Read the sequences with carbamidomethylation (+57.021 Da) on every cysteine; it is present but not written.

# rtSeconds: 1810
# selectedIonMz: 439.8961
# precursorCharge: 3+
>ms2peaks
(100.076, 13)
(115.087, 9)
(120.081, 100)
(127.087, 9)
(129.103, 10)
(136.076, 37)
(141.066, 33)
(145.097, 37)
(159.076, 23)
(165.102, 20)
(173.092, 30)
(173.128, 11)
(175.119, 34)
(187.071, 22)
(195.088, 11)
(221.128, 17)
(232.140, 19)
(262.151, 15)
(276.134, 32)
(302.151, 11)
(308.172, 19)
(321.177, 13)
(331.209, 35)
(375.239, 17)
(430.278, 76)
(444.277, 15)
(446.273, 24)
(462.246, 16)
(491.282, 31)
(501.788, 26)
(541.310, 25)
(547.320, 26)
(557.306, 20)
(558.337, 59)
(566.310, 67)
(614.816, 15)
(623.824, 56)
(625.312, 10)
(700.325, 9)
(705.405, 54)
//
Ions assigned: y1+ +R 175.119, y2+ +S 262.151, y3+ +L 375.239, y4+ +A 446.273, y5+ +T 547.320, y8++ +RLA 444.277, y9++ +D 501.788, y10++ +E 566.310, y11++ +D 623.824, b2+ +AD 187.071, b6+ 700.325, y10-H2O++ 557.306, y11-H2O++ 614.816, a2+ 159.076
Proposed peptide: ADEDRLATALSR - confident
Modifications: none
Formula: C53H92N18O21
Calculated mass: 1316.6684 Da
Mass error: -1.5 ppm
Cleavages seen: 10 of 11
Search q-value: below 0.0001
Protein: Elongation factor G (FRAAL2131, Q0RNV6)
Apparently also in the isolation window: HGIPGYTVGISSK, 3+, precursor 439.24. Ions: b2+ 195.088, b3+ 308.172, y3+ 321.177, b5+ 462.246, y5+ 491.282, b6+ 625.312

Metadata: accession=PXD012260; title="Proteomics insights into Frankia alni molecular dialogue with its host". Source organism: Frankia alni ACN14a. Sample conditions: strain: ACN14a. Proteolysis: trypsin. MS/MS acquired on Q Exactive.